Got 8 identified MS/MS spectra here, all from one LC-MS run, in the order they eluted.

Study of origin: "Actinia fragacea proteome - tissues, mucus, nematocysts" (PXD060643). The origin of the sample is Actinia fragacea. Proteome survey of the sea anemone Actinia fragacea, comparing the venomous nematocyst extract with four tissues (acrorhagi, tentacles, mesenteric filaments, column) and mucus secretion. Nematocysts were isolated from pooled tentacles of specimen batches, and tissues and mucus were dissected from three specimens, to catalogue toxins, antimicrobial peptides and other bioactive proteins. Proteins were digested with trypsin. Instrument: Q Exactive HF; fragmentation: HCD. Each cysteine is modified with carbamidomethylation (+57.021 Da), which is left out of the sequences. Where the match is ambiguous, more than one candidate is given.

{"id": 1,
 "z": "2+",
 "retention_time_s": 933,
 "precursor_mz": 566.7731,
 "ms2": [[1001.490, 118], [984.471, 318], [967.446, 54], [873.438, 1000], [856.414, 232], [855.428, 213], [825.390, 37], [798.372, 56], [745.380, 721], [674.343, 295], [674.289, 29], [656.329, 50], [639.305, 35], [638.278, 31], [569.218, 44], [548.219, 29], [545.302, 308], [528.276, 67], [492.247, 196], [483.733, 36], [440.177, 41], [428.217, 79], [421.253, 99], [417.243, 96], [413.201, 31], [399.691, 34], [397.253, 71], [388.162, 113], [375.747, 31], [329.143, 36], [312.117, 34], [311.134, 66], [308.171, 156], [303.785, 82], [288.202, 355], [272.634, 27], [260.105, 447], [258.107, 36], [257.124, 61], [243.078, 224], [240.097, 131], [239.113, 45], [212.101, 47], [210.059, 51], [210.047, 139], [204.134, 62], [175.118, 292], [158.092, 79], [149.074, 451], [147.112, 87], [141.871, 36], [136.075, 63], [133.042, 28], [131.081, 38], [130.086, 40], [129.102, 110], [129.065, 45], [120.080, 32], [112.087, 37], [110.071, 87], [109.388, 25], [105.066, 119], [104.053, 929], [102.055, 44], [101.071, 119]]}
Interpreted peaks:
175.118 → y(1)+ +R
288.202 → y(2)+ +L
417.243 → y(3)+ +E
545.302 → y(4)+ +Q
674.343 → y(5)+ +E
745.380 → y(6)+ +A
873.438 → y(7)+ +Q
1001.490 → y(8)+ +Q
260.105 → b(2)+ +MQ
388.162 → b(3)+ +Q
158.092 → y(1)-NH3+
528.276 → y(4)-NH3+
656.329 → y(5)-H2O+
855.428 → y(7)-H2O+
856.414 → y(7)-NH3+
428.217 → y(7)-H2O++
984.471 → y(8)-NH3+
492.247 → y(8)-H2O++
243.078 → b(2)-NH3+
240.097 → int. EQ-H2O
257.124 → int. QQ
258.107 → int. EQ
311.134 → int. QAE-H2O
329.143 → int. QAE
101.071 → imm Q
102.055 → imm E
104.053 → imm M
112.087 → imm R-NH3
Potential peptides:
* MQQAEQELR	very strong
Modifications: none
Formula: C45H77N15O17S
Explained intensity: 73%
From protein: Endophilin-B1-like isoform X2 (LOC116304926, A0A6P8IXB0)
Protein positions: 200-208
Observed mass: 1131.532 Da
Stretches of unproven order: none

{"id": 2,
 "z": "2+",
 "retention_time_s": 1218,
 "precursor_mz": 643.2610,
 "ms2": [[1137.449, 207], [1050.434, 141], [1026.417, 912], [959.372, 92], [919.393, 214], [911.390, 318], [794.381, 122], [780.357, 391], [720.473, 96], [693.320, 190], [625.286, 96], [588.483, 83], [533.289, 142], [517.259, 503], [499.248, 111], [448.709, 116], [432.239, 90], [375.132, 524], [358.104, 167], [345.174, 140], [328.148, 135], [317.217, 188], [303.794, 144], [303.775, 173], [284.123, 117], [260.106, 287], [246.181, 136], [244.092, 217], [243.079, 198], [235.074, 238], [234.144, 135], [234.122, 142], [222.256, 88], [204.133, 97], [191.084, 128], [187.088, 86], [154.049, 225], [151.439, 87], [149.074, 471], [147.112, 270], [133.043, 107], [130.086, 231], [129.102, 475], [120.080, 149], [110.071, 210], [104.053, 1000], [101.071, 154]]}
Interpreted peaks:
147.112 → y(1)+ +K
246.181 → y(2)+ +V
317.217 → y(3)+ +A
432.239 → y(4)+ +D
533.289 → y(5)+ +T
693.320 → y(6)+ +C
780.357 → y(7)+ +S
911.390 → y(8)+ +M
1026.417 → y(9)+ +D
260.106 → b(2)+ +MQ
375.132 → b(3)+ +D
129.102 → y(1)-H2O+
130.086 → y(1)-NH3+
1137.449 → y(10)-NH3+
243.079 → b(2)-NH3+
358.104 → b(3)-NH3+
244.092 → int. QD
101.071 → imm Q
104.053 → imm M
133.043 → imm C(cam)
Potential peptides:
* MQDMSCTDAVK	very strong
Modifications: only the fixed ones
Formula: C49H84N14O20S3
Explained intensity: 59%
From protein: Proteasome subunit alpha type (LOC116300544, A0A6P8IEI2)
Protein positions: 181-191
Observed mass: 1284.507 Da
Stretches of unproven order: M1-Q2

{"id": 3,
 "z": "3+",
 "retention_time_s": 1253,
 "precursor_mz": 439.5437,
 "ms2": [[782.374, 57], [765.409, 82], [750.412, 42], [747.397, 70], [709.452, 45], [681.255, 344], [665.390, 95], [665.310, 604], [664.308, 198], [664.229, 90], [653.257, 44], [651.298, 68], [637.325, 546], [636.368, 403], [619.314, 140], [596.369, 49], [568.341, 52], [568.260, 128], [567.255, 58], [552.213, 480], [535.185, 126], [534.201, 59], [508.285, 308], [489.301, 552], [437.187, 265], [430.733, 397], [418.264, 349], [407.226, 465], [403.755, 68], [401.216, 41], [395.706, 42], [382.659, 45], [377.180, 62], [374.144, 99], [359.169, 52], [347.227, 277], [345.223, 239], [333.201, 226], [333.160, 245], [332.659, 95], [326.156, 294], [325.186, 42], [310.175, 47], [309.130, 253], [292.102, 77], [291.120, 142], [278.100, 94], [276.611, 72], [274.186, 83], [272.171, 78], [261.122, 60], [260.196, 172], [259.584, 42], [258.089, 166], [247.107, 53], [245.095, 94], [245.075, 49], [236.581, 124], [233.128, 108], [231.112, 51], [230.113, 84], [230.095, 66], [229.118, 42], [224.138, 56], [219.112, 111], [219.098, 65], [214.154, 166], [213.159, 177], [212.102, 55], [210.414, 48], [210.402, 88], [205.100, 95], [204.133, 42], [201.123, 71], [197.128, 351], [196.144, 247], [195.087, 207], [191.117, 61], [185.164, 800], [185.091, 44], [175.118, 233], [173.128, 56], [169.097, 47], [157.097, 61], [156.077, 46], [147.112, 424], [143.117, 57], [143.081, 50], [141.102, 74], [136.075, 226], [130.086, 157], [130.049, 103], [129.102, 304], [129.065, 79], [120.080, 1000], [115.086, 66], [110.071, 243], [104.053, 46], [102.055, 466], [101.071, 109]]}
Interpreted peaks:
147.112 → y(1)+ +K
260.196 → y(2)+ +L
347.227 → y(3)+ +S
418.264 → y(4)+ +A
489.301 → y(5)+ +A
636.368 → y(6)+ +F
765.409 → y(7)+ +E
195.087 → b(2)+ +HG
309.130 → b(3)+ +N
437.187 → b(4)+ +Q
219.098 → b(4)++
552.213 → b(5)+ +D
276.611 → b(5)++
681.255 → b(6)+ +E
129.102 → y(1)-H2O+
130.086 → y(1)-NH3+
201.123 → y(4)-NH3++
310.175 → y(6)-NH3++
747.397 → y(7)-H2O+
291.120 → b(3)-H2O+
292.102 → b(3)-NH3+
534.201 → b(5)-H2O+
535.185 → b(5)-NH3+
664.229 → b(6)-NH3+
653.257 → a(6)+
212.102 → int. AAS-H2O
230.113 → int. AAS
377.180 → int. FAAS
101.071 → imm Q
102.055 → imm E
110.071 → imm H
120.080 → imm F
Potential peptides:
* HGNQDEFAASLK	very strong
Modifications: none
Formula: C56H85N17O20
Explained intensity: 44%
From protein: Myophilin-like isoform X1 (LOC116298992, A0A6P8I677)
Protein positions: 44-55
Observed mass: 1315.609 Da
Stretches of unproven order: H1-G2

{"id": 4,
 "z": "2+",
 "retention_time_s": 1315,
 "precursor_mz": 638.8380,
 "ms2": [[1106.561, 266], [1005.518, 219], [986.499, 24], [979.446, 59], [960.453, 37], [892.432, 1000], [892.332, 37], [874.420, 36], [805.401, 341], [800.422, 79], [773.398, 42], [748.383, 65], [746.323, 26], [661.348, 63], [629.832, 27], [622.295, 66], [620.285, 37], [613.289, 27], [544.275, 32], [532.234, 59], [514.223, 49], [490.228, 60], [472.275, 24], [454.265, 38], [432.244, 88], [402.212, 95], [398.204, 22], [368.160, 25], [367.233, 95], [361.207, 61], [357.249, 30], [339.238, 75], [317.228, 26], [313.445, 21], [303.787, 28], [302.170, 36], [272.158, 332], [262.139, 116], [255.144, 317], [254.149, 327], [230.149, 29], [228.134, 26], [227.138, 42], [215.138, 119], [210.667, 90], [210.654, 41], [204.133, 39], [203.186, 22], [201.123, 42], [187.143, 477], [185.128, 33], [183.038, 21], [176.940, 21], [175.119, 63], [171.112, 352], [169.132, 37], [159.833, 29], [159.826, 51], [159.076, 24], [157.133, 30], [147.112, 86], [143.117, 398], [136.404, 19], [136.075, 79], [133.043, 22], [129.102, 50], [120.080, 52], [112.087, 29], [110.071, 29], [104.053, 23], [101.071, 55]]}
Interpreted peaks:
147.112 → y(1)+ +K
805.401 → y(7)+
892.432 → y(8)+ +S
1005.518 → y(9)+ +I
159.076 → b(2)+ +SA
272.158 → b(3)+ +I
472.275 → b(5)+ +IS
129.102 → y(1)-H2O+
874.420 → y(8)-H2O+
254.149 → b(3)-H2O+
367.233 → b(4)-H2O+
454.265 → b(5)-H2O+
629.832 → precursor-H2O++
302.170 → int. IST
104.053 → imm M
110.071 → imm H
120.080 → imm F
Potential peptides:
* SAIISTMFAAHK	strong
Modifications: none
Formula: C57H93N15O16S
Explained intensity: 40%
From protein: calcium/calmodulin-dependent protein kinase (LOC116292797, A0A6P8HM00)
Protein positions: 307-318
Observed mass: 1275.661 Da
Stretches of unproven order: S1-A2, T6-H11

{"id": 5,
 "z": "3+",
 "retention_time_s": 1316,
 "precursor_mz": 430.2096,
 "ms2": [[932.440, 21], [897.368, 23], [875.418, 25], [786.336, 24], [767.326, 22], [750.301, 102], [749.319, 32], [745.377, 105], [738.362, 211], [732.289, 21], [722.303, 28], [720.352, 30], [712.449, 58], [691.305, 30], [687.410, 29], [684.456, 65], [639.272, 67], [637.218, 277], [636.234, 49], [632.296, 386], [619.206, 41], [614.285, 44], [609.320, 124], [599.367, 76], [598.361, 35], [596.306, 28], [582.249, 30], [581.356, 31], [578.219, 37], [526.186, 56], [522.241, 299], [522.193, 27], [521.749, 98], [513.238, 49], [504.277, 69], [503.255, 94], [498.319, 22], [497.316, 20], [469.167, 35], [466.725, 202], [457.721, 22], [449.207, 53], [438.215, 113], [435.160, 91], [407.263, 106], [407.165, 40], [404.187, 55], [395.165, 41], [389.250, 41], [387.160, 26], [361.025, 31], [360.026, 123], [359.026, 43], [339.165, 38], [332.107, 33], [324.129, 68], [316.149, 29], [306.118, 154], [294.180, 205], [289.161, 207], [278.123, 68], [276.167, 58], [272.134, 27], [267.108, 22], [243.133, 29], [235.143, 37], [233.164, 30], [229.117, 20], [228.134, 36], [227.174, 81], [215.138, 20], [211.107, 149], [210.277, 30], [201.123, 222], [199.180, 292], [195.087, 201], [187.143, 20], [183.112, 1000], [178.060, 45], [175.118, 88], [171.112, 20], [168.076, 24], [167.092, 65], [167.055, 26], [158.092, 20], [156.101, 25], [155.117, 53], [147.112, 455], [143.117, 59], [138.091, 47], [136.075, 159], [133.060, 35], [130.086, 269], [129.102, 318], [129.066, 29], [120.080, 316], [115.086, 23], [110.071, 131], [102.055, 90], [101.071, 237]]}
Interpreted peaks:
147.112 → y(1)+ +K
294.180 → y(2)+ +F
407.263 → y(3)+ +L
609.320 → y(5)+ +SD
738.362 → y(6)+ +E
875.418 → y(7)+ +H
438.215 → y(7)++
932.440 → y(8)+ +G
466.725 → y(8)++
229.117 → b(2)+ +EV
767.326 → b(7)+
129.102 → y(1)-H2O+
130.086 → y(1)-NH3+
276.167 → y(2)-H2O+
389.250 → y(3)-H2O+
504.277 → y(4)-H2O+
720.352 → y(6)-H2O+
457.721 → y(8)-H2O++
521.749 → y(9)-H2O++
522.241 → y(9)-NH3++
211.107 → b(2)-H2O+
339.165 → b(3)-H2O+
749.319 → b(7)-H2O+
750.301 → b(7)-NH3+
102.055 → a(1)+
201.123 → a(2)+
306.118 → int. GHE-H2O
316.149 → int. SDL
324.129 → int. GHE
332.107 → int. ESD
469.167 → int. HESD
101.071 → imm Q
110.071 → imm H
120.080 → imm F
Potential peptides:
* EVQGHESDLFK	very strong
Modifications: none
Formula: C56H85N15O20
Explained intensity: 46%
From protein: Gelsolin-like protein 1 isoform X1 (LOC116300252, A0A6P8IE70)
Protein positions: 130-140
Observed mass: 1287.607 Da
Stretches of unproven order: E1-V2

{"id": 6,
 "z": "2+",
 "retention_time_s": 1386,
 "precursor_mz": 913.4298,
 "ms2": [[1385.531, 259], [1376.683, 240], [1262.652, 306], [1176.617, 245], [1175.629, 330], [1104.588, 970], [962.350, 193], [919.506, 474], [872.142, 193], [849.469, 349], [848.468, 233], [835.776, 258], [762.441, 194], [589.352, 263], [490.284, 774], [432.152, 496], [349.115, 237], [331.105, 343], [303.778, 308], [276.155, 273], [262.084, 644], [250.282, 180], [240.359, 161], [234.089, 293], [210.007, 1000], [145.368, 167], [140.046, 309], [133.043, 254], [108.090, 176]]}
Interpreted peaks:
276.155 → y(2)+ +EK
490.284 → y(4)+ +TI
589.352 → y(5)+ +V
848.468 → y(8)+ +SAT
919.506 → y(9)+ +A
1104.588 → y(11)+ +GQ
1175.629 → y(12)+ +A
1262.652 → y(13)+ +S
1376.683 → y(14)+ +N
262.084 → b(2)+ +CT
349.115 → b(3)+ +S
331.105 → b(3)-H2O+
432.152 → b(4)-H2O+
133.043 → a(1)+
234.089 → a(2)+
Potential peptides:
* CTSTNSAGQASATVTIEK	very strong
Modifications: only the fixed ones
Formula: C72H124N22O31S
Explained intensity: 61%
From protein: Fasciclin-2-like isoform X1 (LOC116302270, A0A6P8ILU3)
Protein positions: 291-308
Observed mass: 1824.845 Da
Stretches of unproven order: C1-T2, G8-Q9, S11-T13, T15-I16, E17-K18

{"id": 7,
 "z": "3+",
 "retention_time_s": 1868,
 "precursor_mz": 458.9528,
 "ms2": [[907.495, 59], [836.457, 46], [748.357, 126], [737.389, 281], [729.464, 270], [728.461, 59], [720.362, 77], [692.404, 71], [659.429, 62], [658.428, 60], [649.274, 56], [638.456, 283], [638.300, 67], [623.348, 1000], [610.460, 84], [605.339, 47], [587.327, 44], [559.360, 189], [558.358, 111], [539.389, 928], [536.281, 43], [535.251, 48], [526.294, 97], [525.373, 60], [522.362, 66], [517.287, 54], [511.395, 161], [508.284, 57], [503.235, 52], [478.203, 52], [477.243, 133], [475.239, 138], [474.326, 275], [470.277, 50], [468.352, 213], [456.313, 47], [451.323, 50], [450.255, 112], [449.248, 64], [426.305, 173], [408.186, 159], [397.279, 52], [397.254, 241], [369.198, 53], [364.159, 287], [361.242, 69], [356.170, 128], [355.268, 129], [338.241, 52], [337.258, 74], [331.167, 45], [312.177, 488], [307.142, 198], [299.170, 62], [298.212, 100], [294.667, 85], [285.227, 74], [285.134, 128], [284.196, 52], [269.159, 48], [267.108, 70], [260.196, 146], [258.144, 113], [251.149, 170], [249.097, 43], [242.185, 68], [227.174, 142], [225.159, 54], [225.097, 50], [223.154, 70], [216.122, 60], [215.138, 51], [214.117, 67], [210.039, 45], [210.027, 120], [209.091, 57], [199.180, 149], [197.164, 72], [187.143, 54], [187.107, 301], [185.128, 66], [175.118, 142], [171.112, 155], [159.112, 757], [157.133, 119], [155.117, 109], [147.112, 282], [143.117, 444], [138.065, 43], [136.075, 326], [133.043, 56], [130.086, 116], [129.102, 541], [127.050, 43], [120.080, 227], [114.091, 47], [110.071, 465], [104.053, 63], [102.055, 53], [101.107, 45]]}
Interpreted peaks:
147.112 → y(1)+ +K
260.196 → y(2)+ +L
397.254 → y(3)+ +H
526.294 → y(4)+ +E
623.348 → y(5)+ +P
312.177 → y(5)++
737.389 → y(6)+ +N
369.198 → y(6)++
836.457 → y(7)+ +V
907.495 → y(8)+ +A
242.185 → b(2)+ +KL
355.268 → b(3)+ +I
468.352 → b(4)+ +L
539.389 → b(5)+ +A
638.456 → b(6)+ +V
129.102 → y(1)-H2O+
130.086 → y(1)-NH3+
508.284 → y(4)-H2O+
605.339 → y(5)-H2O+
720.362 → y(6)-NH3+
225.159 → b(2)-NH3+
337.258 → b(3)-H2O+
338.241 → b(3)-NH3+
451.323 → b(4)-NH3+
522.362 → b(5)-NH3+
101.107 → a(1)+
511.395 → a(5)+
610.460 → a(6)+
284.196 → int. LAV
298.212 → int. ILA
364.159 → int. PEH
397.279 → int. ILAV
477.243 → int. PEHL
478.203 → int. NPEH
102.055 → imm E
110.071 → imm H
Potential peptides:
* KLILAVNPEHLK	very strong
Modifications: none
Formula: C64H111N17O16
Explained intensity: 48%
From protein: monoamine oxidase (LOC116294613, A0A6P8HP11)
Protein positions: 277-288
Observed mass: 1373.837 Da
Stretches of unproven order: K1-L2

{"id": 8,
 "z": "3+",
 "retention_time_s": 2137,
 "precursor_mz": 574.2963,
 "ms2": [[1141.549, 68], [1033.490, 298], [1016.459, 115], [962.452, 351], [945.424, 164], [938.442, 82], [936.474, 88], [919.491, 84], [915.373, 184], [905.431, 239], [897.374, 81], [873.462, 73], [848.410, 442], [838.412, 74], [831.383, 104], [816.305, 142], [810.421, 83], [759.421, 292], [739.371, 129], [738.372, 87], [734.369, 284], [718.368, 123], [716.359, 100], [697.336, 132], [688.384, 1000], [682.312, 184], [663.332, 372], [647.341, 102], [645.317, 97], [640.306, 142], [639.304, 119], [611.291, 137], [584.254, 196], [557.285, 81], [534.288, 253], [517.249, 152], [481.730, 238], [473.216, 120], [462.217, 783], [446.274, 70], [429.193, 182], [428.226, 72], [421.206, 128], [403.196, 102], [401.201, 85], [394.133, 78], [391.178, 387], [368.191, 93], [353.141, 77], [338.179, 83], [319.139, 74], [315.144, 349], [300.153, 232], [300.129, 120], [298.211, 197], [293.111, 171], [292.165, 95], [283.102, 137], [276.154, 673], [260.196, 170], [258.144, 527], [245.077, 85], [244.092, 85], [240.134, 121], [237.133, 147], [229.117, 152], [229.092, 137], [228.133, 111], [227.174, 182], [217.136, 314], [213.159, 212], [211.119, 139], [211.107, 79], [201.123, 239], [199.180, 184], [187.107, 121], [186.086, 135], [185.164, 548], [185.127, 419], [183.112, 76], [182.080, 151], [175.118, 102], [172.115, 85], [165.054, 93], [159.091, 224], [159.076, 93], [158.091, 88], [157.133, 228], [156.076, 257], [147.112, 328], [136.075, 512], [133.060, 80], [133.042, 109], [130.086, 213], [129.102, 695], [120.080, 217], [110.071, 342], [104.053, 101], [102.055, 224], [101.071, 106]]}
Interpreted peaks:
147.112 → y(1)+ +K
276.154 → y(2)+ +E
391.178 → y(3)+ +D
462.217 → y(4)+ +A
688.384 → y(6)+ +IL
759.421 → y(7)+ +A
873.462 → y(8)+ +N
292.165 → b(2)+ +KY
421.206 → b(3)+ +E
211.107 → b(3)++
534.288 → b(4)+ +L
663.332 → b(5)+ +E
734.369 → b(6)+ +A
848.410 → b(7)+ +N
962.452 → b(8)+ +N
481.730 → b(8)++
1033.490 → b(9)+ +A
517.249 → b(9)++
129.102 → y(1)-H2O+
130.086 → y(1)-NH3+
258.144 → y(2)-H2O+
557.285 → y(5)-H2O+
428.226 → y(8)-H2O++
403.196 → b(3)-H2O+
645.317 → b(5)-H2O+
716.359 → b(6)-H2O+
831.383 → b(7)-NH3+
945.424 → b(8)-NH3+
473.216 → b(8)-NH3++
1016.459 → b(9)-NH3+
157.133 → int. AI-CO
158.091 → int. AN-CO
185.127 → int. AI
186.086 → int. AN
199.180 → int. IL-CO
227.174 → int. IL
229.092 → int. NN
245.077 → int. DE
293.111 → int. YE
298.211 → int. AIL
300.129 → int. ANN
300.153 → int. LAD
429.193 → int. LADE
102.055 → imm E
136.075 → imm Y
Potential peptides:
* KYELEANNAILADEK	very strong
Modifications: none
Formula: C75H121N19O27
Explained intensity: 60%
From protein: Adenosine kinase (LOC116298541, A0A6P8IBL1)
Protein positions: 38-52
Observed mass: 1719.867 Da
Stretches of unproven order: K1-Y2